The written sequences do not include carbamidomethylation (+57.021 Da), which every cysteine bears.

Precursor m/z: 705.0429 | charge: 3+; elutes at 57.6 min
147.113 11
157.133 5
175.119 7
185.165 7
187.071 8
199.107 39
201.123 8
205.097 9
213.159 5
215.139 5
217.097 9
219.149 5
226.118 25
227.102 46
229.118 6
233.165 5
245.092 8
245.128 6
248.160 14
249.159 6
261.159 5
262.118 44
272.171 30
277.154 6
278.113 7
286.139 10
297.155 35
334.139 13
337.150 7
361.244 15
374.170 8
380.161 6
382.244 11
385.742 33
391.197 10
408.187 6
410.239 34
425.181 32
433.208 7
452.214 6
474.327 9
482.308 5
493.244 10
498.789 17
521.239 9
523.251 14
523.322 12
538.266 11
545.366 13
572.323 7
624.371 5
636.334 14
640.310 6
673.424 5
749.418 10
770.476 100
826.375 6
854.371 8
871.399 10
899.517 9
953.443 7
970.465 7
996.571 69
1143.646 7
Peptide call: FNYLFGEVFPEPQAILTK (90%)
Modified residues: none
Formula: C103H149N21O27
Share of listed intensity explained: 86%
Bonds covered: 14 of 17
Protein: Tryptophan--tRNA ligase (trpS, A3DD92)
Protein positions: 167-184
Protein's organism: Acetivibrio thermocellus
Neutral mass: 2112.107 Da
Annotated peaks:
770.48 → y7
996.57 → y9
227.10 → internal PE
262.12 → b2
199.11 → internal PE-CO
297.16 → internal PQA
410.24 → internal PQAI
385.74 → y7^2
425.18 → b3
226.12 → internal PQ
498.79 → y9^2
361.24 → y3
248.16 → y2
523.25 → internal PEPQA
636.33 → internal PEPQAI
545.37 → y5
334.14 → internal FGE
523.32 → internal PQAIL
147.11 → y1
538.27 → b4
871.40 → b7
391.20 → internal NYL
286.14 → internal GEV
521.24 → b4-NH3
899.52 → y8
205.10 → internal FG
474.33 → y4
201.12 → internal EV-CO
854.37 → b7-NH3
374.17 → internal FPE
245.09 → b2-NH3
187.07 → internal GE
572.32 → y10^2
433.21 → internal FGEV
970.47 → b8
1143.65 → y10
953.44 → b8-NH3
278.11 → internal NY
452.21 → internal PEPQ
277.15 → internal YL
249.16 → internal YL-CO
245.13 → internal FP
229.12 → internal EV
261.16 → internal LF
673.42 → y6
215.14 → internal LT
233.17 → internal LF-CO
624.37 → internal PQAILT

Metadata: Recorded for this sample: organism: SEM1b microbial consortium (Ruminiclostridium thermocellum, Coprothermobacter proteolyticus, Methanothermobacter thermautotrophicus and others); material: cells from culture; medium: spruce cellulose medium; time: 13 h. Digestion protease: trypsin. Fragmentation: HCD; instrument: Q Exactive.